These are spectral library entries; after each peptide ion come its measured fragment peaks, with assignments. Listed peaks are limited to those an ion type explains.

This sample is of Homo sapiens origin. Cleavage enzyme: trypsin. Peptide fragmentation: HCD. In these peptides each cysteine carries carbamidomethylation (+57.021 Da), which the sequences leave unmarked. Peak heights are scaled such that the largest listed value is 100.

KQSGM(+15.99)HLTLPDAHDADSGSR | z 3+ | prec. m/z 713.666
[110.0713, 19] = immonium H,
[175.1181, 7] = y1,
[209.1026, 13] = internal AH,
[239.1494, 11] = b2-H2O,
[240.1329, 11] = b2-NH3,
[343.1565, 7] = b6 2+,
[399.6986, 10] = b7 2+,
[406.2032, 73] = y4,
[422.6800, 48] = y8 2+,
[441.2191, 23] = b8-H2O 2+,
[450.2225, 24] = b8 2+,
[458.1975, 71] = y9 2+,
[497.7593, 12] = b9-H2O 2+,
[506.7667, 13] = b9 2+,
[521.2302, 12] = y5,
[536.2081, 8] = internal PDAHD,
[564.2382, 100] = y11 2+,
[592.2670, 48] = y6,
[612.8009, 10] = b11 2+,
[620.7802, 15] = y12 2+,
[628.2827, 9] = y18 3+,
[670.9689, 8] = y19 3+,
[671.2988, 19] = y13 2+,
[685.3108, 10] = b6,
[692.3337, 72] = prec-CH4SO 3+,
[707.2916, 74] = y7,
[707.6611, 25] = prec-H2O 3+,
[707.9925, 53] = prec-NH3 3+,
[774.3597, 9] = b14 2+,
[796.3743, 11] = y15 2+,
[798.3906, 8] = b7,
[844.3538, 30] = y8,
[867.3967, 13] = b16 2+,
[899.4350, 10] = b8,
[909.9207, 11] = y18-CH4SO 2+,
[915.3879, 24] = y9,
[941.9187, 19] = y18 2+,
[948.5230, 18] = b9-CH4SO,
[1012.5237, 27] = b9,
[1030.4192, 12] = y10,
[1127.4683, 85] = y11,
[1160.5989, 8] = b11-CH4SO,
[1224.6041, 18] = b11,
[1341.5973, 17] = y13
Certainty: 99%

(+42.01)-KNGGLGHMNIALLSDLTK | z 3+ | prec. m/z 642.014
[104.0528, 23] = immonium M,
[110.0713, 29] = immonium H,
[129.1026, 22] = y1-H2O,
[130.0861, 9] = y1-NH3,
[147.1126, 35] = y1,
[171.1128, 38] = b1,
[248.1601, 50] = y2,
[285.1569, 8] = b2,
[345.1748, 10] = b7-NH3 2+,
[353.6886, 17] = b7 2+,
[361.2477, 21] = y3,
[410.6938, 13] = b8-NH3 2+,
[419.2099, 8] = b8 2+,
[429.2373, 14] = internal LLSD,
[467.7183, 24] = b9-NH3 2+,
[476.2238, 48] = b9 2+,
[532.7764, 23] = b10 2+,
[559.7853, 15] = b11-NH3 2+,
[563.3034, 35] = y5,
[568.2825, 32] = b11 2+,
[569.3130, 20] = b6,
[676.3887, 37] = y6,
[688.3558, 9] = b7-H2O,
[706.8958, 15] = y13 2+,
[782.9258, 21] = y15-H2O 2+,
[789.4732, 54] = y7,
[820.4528, 34] = y16 2+,
[860.5106, 100] = y8,
[973.5876, 34] = y9,
[1087.6345, 34] = y10
Certainty: 99%

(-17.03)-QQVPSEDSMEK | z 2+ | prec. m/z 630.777
[102.0554, 8] = immonium E,
[129.1024, 8] = y1-H2O,
[130.0865, 6] = y1-NH3,
[147.1129, 11] = y1,
[157.0972, 4] = internal PS-CO,
[185.0922, 11] = internal PS,
[212.1030, 9] = a2,
[228.1342, 4] = internal QV,
[240.0979, 60] = b2,
[258.1450, 4] = y2-H2O,
[276.1553, 5] = y2,
[284.1606, 5] = internal VPS,
[296.1238, 3] = y5-H2O 2+,
[311.1712, 17] = a3,
[314.1347, 4] = internal PSE,
[339.1665, 15] = b3,
[429.1615, 4] = internal PSED,
[452.6900, 4] = y8-H2O 2+,
[461.6950, 100] = y8 2+,
[511.2289, 4] = y9 2+,
[609.2557, 6] = y5,
[738.2982, 7] = y6,
[825.3290, 20] = y7,
[904.3696, 4] = y8-H2O,
[922.3827, 81] = y8
Certainty: 99%